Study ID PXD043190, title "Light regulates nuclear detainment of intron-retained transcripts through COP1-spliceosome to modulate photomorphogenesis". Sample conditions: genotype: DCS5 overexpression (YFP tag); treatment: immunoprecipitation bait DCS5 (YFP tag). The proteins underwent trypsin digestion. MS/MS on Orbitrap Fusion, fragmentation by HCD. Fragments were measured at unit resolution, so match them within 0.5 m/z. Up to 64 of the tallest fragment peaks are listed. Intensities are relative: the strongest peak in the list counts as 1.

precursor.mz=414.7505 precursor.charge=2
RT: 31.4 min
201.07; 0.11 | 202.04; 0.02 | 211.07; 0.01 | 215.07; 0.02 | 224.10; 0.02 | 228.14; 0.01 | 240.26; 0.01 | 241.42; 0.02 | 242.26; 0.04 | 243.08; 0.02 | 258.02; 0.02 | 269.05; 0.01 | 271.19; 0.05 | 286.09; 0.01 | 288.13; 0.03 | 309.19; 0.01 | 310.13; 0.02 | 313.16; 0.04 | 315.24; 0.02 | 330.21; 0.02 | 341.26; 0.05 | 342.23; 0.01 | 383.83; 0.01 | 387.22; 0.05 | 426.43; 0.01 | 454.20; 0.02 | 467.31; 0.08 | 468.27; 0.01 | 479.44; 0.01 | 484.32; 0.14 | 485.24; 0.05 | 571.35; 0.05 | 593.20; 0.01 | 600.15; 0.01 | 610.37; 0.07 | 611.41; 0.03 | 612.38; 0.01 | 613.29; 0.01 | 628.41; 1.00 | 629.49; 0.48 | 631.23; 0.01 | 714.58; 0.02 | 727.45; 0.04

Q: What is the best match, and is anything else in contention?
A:
* TVGSPVIR	0.99

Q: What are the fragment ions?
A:
201.07: b2
258.02: b3
271.19: y2-NH3
288.13: y2
387.22: y3
467.31: y4-NH3
468.27: y4-NH3 iso1
484.32: y4
485.24: y4 iso1
571.35: y5
610.37: y6-H2O
628.41: y6
629.49: y6 iso1
727.45: y7

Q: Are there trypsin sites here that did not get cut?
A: None present.

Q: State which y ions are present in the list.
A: y2, y3, y4, y5, y6 and y7.

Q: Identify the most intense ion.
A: It is y6 at m/z 628.41: the last 6 residues (GSPVIR), charge 1+.

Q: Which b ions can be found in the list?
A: b2 and b3.